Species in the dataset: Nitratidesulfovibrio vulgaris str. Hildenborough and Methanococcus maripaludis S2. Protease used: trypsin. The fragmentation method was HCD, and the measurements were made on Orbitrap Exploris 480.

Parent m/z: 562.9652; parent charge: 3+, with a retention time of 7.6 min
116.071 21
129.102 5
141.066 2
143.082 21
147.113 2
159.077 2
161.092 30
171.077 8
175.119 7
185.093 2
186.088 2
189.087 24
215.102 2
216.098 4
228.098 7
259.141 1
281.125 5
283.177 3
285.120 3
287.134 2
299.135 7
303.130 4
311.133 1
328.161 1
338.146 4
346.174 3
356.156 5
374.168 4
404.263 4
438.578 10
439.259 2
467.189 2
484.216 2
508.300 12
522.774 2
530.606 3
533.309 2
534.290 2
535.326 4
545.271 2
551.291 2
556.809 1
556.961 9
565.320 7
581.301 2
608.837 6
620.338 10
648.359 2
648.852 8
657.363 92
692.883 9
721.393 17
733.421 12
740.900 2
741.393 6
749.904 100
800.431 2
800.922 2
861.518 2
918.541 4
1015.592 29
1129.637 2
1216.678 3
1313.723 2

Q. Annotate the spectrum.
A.
175.12: y1 +R
404.26: y3 +TK
533.31: y4 +E
620.34: y5 +S
733.42: y6 +I
861.52: y7 +K
918.54: y8 +G
1015.59: y9 +P
508.30: y9²⁺
1129.64: y10 +N
565.32: y10²⁺
1216.68: y11 +S
608.84: y11²⁺
1313.72: y12 +P
657.36: y12²⁺
692.88: y13²⁺ +A
721.39: y14²⁺ +G
749.90: y15²⁺ +G
800.43: y16²⁺ +T
189.09: b2 +ST
303.13: b4 +GG
374.17: b5 +A
556.81: y10-NH3²⁺
648.36: y12-H2O²⁺
648.85: y12-NH3²⁺
740.90: y15-H2O²⁺
741.39: y15-NH3²⁺
171.08: b2-H2O
228.10: b3-H2O
285.12: b4-H2O
356.16: b5-H2O
161.09: a2
346.17: a5
556.96: precursor-H2O³⁺
141.07: TG-H2O internal
159.08: TG internal
185.09: PS internal
186.09: GGA internal
216.10: TGG internal
281.13: PSN-H2O internal
283.18: PGK internal
287.13: TGGA internal
299.14: PSN internal

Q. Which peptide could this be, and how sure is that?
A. STGGAPSNPGKISETKR
Conf.: 0.99

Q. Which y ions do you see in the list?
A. y1, y3, y4, y5, y6, y7, y8, y9, y10, y11, y12, y13, y14, y15 and y16.

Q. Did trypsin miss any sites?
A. Yes, 2: after K11 and K16.

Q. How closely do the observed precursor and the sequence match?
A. By calculation the m/z is 562.9638, which means an error of +2.4 ppm.